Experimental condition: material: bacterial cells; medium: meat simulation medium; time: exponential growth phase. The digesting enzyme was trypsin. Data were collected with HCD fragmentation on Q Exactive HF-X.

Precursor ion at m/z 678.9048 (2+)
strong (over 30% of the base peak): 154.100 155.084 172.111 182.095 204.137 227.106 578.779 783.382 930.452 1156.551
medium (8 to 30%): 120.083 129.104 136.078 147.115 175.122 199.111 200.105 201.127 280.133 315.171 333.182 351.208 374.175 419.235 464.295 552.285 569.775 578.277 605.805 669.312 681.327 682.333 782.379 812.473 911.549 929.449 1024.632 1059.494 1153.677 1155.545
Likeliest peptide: VRELLSNVIEGK
Reliability: 90%
PTMs: none; Formula: C59H105N17O19; Bond coverage: 5 of 11; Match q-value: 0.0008; Source protein: Fe-S cluster assembly protein SufD (sufD, A0A1D2LDN5); Residues: 422-433; Residues whose order the peaks leave open: V1-N7
Assignments:
y1-H2O 129.104
y1 147.115
y2 204.137
y3-H2O 315.171
y3 333.182
b7 812.473
b8 911.549
b9 1024.632
b10 1153.677
Probable co-eluting peptide: QAPEFTETFER (2+), giving y1 175.122, b2 200.105, y4 552.285, y5 681.327, y6 782.379, y7 929.449, y9 1155.545